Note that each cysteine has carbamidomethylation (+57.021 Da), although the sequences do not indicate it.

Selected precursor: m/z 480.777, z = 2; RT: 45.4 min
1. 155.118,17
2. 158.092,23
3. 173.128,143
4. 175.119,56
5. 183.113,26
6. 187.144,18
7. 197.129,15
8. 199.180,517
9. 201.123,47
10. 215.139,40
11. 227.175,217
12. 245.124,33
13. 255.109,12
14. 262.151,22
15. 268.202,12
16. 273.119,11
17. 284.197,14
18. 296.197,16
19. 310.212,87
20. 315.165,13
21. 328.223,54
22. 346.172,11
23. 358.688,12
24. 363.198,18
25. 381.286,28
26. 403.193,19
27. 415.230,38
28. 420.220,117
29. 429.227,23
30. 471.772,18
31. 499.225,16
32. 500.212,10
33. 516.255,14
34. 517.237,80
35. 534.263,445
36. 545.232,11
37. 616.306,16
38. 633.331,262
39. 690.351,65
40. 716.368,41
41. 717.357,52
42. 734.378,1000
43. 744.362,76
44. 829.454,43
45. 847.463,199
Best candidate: ILTVNGTSR
Confidence: 0.99
Mods: none | Chemical formula: C40H73N13O14 | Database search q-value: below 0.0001
Marked peaks: y1-NH3 at 158.09 | int(TV-CO) at 173.13 | y1 at 175.12 | int(TV-H2O) at 183.11 | int(LT-CO) at 187.14 | int(LT-H2O) at 197.13 | a2 at 199.18 | int(TV) at 201.12 | int(LT) at 215.14 | b2 at 227.18 | y2-NH3 at 245.12 | int(NGT-H2O) at 255.11 | y2 at 262.15 | int(NGT) at 273.12 | b3-H2O at 310.21 | int(TVN) at 315.17 | b3 at 328.22 | y3-NH3 at 346.17 | y7-H2O²⁺ at 358.69 | y3 at 363.20 | y4-NH3 at 403.19 | y8-H2O²⁺ at 415.23 | y4 at 420.22 | precursor-H2O²⁺ at 471.77 | y5-H2O at 516.26 | y5-NH3 at 517.24 | y5 at 534.26 | y6-NH3 at 616.31 | y6 at 633.33 | y7-H2O at 716.37 | y7-NH3 at 717.36 | y7 at 734.38 | y8-H2O at 829.45 | y8 at 847.46

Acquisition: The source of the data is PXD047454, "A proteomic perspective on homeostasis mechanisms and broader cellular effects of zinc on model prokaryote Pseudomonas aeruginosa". Species sampled: Pseudomonas aeruginosa PAO1. Sample details: material: cells; medium: M9 minimal medium; time: 16 h (mid-log phase). Proteins were subjected to digestion with trypsin. Instrument: Q Exactive.